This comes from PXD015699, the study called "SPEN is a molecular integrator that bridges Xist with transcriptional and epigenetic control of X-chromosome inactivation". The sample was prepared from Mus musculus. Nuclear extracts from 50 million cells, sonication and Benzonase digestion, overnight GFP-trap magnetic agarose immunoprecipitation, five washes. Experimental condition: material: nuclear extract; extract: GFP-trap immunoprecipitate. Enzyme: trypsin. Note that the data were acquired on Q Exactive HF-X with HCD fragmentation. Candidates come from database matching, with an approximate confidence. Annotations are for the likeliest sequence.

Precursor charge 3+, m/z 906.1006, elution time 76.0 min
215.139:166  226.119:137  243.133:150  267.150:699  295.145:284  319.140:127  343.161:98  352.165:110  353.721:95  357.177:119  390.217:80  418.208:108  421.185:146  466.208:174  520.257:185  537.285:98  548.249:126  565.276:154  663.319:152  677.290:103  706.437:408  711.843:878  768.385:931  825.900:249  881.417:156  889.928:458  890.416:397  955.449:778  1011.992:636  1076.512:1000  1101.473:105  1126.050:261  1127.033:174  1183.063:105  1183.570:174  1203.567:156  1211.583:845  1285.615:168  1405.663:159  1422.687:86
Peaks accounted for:
int. EL-CO	215.139
int. EL	243.133
a2	267.150
b2	295.145
int. FGN	319.140
int. NVE	343.161
b3	352.165
int. QDL	357.177
int. FGNV	418.208
b4	466.208
a5	537.285
b5-NH3	548.249
b5	565.276
y12²⁺	663.319
b6-NH3	677.290
y13²⁺	711.843
y14²⁺	768.385
y15²⁺	825.900
y16-NH3²⁺	881.417
y16²⁺	889.928
y17²⁺	955.449
y18²⁺	1011.992
y19²⁺	1076.512
y20²⁺	1126.050
y21²⁺	1183.063
y21²⁺ 13C	1183.570
y22²⁺	1211.583
y13-NH3	1405.663
y13	1422.687
Top hit: FFGNVELMQDLPPASSSYPSMSRR (high, 90%)
Modified residues: none; Calculated mass: 2715.2785 Da; Explained intensity: 82%; Bonds covered: 11 of 23; Measured neutral mass: 2715.280 Da; Stretches of unproven order: P13-R24